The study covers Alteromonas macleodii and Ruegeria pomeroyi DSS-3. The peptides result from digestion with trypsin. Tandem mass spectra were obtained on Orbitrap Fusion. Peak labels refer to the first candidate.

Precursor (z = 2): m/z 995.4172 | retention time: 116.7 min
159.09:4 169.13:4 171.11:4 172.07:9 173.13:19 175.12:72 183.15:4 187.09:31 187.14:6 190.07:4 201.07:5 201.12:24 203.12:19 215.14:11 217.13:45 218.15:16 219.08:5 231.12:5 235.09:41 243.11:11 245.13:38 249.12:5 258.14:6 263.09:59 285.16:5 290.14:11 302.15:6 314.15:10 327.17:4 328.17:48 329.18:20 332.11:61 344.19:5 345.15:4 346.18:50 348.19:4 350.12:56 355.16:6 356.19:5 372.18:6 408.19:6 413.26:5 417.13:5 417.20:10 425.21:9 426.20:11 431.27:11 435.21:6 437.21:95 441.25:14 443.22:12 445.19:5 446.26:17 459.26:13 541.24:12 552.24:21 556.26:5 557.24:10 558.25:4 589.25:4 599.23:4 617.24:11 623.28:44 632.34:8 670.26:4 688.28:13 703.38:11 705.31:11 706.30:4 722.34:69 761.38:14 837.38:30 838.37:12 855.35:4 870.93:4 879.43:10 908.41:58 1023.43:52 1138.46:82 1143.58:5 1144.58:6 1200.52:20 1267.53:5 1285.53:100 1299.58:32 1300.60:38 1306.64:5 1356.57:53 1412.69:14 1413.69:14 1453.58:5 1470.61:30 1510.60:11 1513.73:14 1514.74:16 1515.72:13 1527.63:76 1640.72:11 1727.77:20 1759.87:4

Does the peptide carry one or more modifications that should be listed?
No, there is none to report.

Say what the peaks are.
| m/z | ion |
|---|---|
| 175.12 | y1 +R |
| 290.14 | y2 +D |
| 437.21 | y3 +F |
| 552.24 | y4 +D |
| 623.28 | y5 +A |
| 722.34 | y6 +V |
| 837.38 | y7 +D |
| 908.41 | y8 +A |
| 1023.43 | y9 +D |
| 1138.46 | y10 +D |
| 1285.53 | y11 +F |
| 1356.57 | y12 +A |
| 1470.61 | y13 +N |
| 1527.63 | y14 +G |
| 1640.72 | y15 +L |
| 1727.77 | y16 +S |
| 263.09 | b2 +MM |
| 350.12 | b3 +S |
| 705.31 | b7 |
| 1267.53 | y11-H2O |
| 1453.58 | y13-NH3 |
| 1510.60 | y14-NH3 |
| 332.11 | b3-H2O |
| 445.19 | b4-H2O |
| 617.24 | b6-NH3 |
| 688.28 | b7-NH3 |
| 235.09 | a2 |
| 171.11 | internal LG |
| 172.07 | internal GN |
| 173.13 | internal SL-CO |
| 201.07 | internal MS-H2O |
| 201.12 | internal SL |
| 219.08 | internal MS |
| 243.11 | internal GNA |
| 258.14 | internal SLG |
| 285.16 | internal LGN |
| 356.19 | internal LGNA |
| 417.13 | internal DDAD |

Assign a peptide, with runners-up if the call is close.
MMSLGNAFDDADVADFDR
Confidence in the match: very high, 99%

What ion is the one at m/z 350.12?
Ion: b3. m/z: 350.12. Corresponds to the first 3 residues (MMS), charge 1+.

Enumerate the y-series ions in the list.
y1, y2, y3, y4, y5, y6, y7, y8, y9, y10, y11, y12, y13, y14, y15 and y16.